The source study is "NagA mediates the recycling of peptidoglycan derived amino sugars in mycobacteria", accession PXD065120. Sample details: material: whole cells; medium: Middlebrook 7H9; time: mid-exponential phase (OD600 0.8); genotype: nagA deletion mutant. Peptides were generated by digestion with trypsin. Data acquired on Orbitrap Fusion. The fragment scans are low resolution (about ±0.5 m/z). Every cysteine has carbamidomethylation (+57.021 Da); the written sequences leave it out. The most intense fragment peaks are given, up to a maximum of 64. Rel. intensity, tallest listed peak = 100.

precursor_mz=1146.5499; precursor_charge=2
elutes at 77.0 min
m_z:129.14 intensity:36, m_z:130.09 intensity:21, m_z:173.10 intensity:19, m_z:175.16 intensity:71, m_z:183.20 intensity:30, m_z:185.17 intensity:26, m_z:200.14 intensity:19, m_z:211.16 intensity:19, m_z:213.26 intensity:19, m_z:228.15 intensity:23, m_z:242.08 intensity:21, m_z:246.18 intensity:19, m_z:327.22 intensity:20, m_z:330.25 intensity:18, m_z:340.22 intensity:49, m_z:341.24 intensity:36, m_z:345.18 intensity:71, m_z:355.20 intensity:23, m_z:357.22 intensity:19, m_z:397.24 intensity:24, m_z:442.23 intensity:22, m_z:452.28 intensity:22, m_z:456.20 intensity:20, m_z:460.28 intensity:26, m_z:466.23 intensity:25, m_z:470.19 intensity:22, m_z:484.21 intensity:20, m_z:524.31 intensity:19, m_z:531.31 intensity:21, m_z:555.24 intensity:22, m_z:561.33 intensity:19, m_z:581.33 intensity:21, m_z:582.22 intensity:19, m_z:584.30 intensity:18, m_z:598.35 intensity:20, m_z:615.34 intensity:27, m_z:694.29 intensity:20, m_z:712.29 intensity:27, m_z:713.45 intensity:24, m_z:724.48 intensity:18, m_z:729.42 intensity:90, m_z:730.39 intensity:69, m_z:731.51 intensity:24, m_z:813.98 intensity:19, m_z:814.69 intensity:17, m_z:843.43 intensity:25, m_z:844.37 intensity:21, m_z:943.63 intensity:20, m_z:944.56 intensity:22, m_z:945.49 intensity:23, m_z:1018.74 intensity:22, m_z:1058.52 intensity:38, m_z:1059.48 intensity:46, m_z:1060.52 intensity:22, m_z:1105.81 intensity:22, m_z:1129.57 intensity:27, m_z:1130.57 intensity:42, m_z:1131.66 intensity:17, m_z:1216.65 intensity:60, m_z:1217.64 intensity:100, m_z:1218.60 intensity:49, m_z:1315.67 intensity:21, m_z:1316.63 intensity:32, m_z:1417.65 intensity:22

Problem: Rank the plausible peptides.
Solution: MNSGPLEFTVSANTNPATDAVR [almost certain]

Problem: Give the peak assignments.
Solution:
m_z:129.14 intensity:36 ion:n/a, m_z:130.09 intensity:21 ion:n/a, m_z:173.10 intensity:19 ion:n/a, m_z:175.16 intensity:71 ion:y1, m_z:183.20 intensity:30 ion:n/a, m_z:185.17 intensity:26 ion:n/a, m_z:200.14 intensity:19 ion:n/a, m_z:211.16 intensity:19 ion:n/a, m_z:213.26 intensity:19 ion:n/a, m_z:228.15 intensity:23 ion:b2-H2O, m_z:242.08 intensity:21 ion:n/a, m_z:246.18 intensity:19 ion:b2, m_z:327.22 intensity:20 ion:y3-H2O, m_z:330.25 intensity:18 ion:n/a, m_z:340.22 intensity:49 ion:n/a, m_z:341.24 intensity:36 ion:n/a, m_z:345.18 intensity:71 ion:y3, m_z:355.20 intensity:23 ion:n/a, m_z:357.22 intensity:19 ion:n/a, m_z:397.24 intensity:24 ion:n/a, m_z:442.23 intensity:22 ion:y4-H2O, m_z:452.28 intensity:22 ion:n/a, m_z:456.20 intensity:20 ion:n/a, m_z:460.28 intensity:26 ion:y4, m_z:466.23 intensity:25 ion:n/a, m_z:470.19 intensity:22 ion:b5-NH3, m_z:484.21 intensity:20 ion:n/a, m_z:524.31 intensity:19 ion:n/a, m_z:531.31 intensity:21 ion:n/a, m_z:555.24 intensity:22 ion:n/a, m_z:561.33 intensity:19 ion:y5, m_z:581.33 intensity:21 ion:n/a, m_z:582.22 intensity:19 ion:n/a, m_z:584.30 intensity:18 ion:n/a, m_z:598.35 intensity:20 ion:n/a, m_z:615.34 intensity:27 ion:y6-NH3, m_z:694.29 intensity:20 ion:n/a, m_z:712.29 intensity:27 ion:b7-NH3, m_z:713.45 intensity:24 ion:n/a, m_z:724.48 intensity:18 ion:n/a, m_z:729.42 intensity:90 ion:y7, m_z:730.39 intensity:69 ion:n/a, m_z:731.51 intensity:24 ion:n/a, m_z:813.98 intensity:19 ion:n/a, m_z:814.69 intensity:17 ion:n/a, m_z:843.43 intensity:25 ion:y8, m_z:844.37 intensity:21 ion:n/a, m_z:943.63 intensity:20 ion:n/a, m_z:944.56 intensity:22 ion:y9, m_z:945.49 intensity:23 ion:n/a, m_z:1018.74 intensity:22 ion:n/a, m_z:1058.52 intensity:38 ion:y10, m_z:1059.48 intensity:46 ion:b10-NH3, m_z:1060.52 intensity:22 ion:b10-NH3 isotope, m_z:1105.81 intensity:22 ion:n/a, m_z:1129.57 intensity:27 ion:y11, m_z:1130.57 intensity:42 ion:n/a, m_z:1131.66 intensity:17 ion:n/a, m_z:1216.65 intensity:60 ion:y12, m_z:1217.64 intensity:100 ion:n/a, m_z:1218.60 intensity:49 ion:n/a, m_z:1315.67 intensity:21 ion:y13, m_z:1316.63 intensity:32 ion:n/a, m_z:1417.65 intensity:22 ion:n/a

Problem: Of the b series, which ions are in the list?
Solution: b2.

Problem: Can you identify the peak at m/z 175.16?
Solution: That peak, m/z 175.16, is y1: the last residue (R), charge 1+.

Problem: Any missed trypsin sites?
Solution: Zero missed sites.